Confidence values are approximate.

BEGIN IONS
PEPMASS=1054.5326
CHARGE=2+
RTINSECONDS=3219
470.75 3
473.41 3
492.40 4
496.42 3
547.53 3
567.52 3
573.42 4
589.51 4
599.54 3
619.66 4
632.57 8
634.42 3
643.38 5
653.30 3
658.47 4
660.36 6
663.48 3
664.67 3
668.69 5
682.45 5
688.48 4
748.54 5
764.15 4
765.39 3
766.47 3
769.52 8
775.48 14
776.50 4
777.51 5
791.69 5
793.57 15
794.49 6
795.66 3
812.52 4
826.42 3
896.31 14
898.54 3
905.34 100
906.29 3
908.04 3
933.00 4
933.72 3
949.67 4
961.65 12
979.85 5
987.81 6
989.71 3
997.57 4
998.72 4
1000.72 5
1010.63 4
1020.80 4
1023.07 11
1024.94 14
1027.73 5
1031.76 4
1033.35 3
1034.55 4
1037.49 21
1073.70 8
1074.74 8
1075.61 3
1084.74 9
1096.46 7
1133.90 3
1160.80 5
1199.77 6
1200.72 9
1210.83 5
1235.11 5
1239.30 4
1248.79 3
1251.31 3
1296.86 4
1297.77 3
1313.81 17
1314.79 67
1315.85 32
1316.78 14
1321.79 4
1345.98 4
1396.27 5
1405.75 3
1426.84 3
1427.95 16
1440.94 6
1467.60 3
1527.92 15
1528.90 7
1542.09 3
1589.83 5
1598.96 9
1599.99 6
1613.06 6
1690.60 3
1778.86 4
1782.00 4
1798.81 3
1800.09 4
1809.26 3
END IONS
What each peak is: y3 at 496.42 | y4 at 567.52 | y5 at 668.69 | y6 at 769.52 | y7 at 898.54 | y8 at 1027.73 | y9 at 1084.74 | y10 at 1199.77 | y11 at 1313.81 | y12 at 1426.84 | y13 at 1527.92 | y14 at 1598.96 | y16^2 at 905.34 | y17^2 at 961.65 | b10 at 1024.94 | b12 at 1210.83 | b14 at 1440.94 | b15 at 1542.09 | b16 at 1613.06 | y8-NH3 at 1010.63 | y16-H2O^2 at 896.31 | b13-H2O at 1321.79 | b17-NH3 at 1782.00 | y13+i at 1528.90 | y14+i at 1599.99
ID: VSIPIATLNDGEETTAWYK
Est. probability: 0.99
Modifications: none
Chemical formula: C95H146N22O32
Calculated monoisotopic mass: 2107.0474 Da
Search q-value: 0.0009
Protein: Calponin domain containing protein (ACA1_036420, L8HCM5)
Protein positions: 536-554
Protein's organism: Acanthamoeba castellanii
Neutral mass: 2107.051 Da
Residues the ladder does not order: V1-S2, P4-I5, W17-K19

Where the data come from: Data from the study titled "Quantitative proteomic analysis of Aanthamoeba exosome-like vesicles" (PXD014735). The sample derives from Acanthamoeba castellanii. The study characterises extracellular vesicles released by the free-living amoeba Acanthamoeba castellanii and tests their effects on host cells. Vesicles purified from culture supernatant were profiled by label-free LC-MS/MS proteomics in a single run. Sample conditions: strain: ATCC 30010; material: extracellular vesicles from culture supernatant; medium: PYG medium (proteose peptone yeast extract glucose); extract: exosome-like vesicle protein, trypsin digest, desalted. The protein sample was treated with trypsin for digestion. Mass spectrometer LTQ Orbitrap, fragmentation CID. Low-resolution MS/MS; allow 0.5 m/z on fragment masses.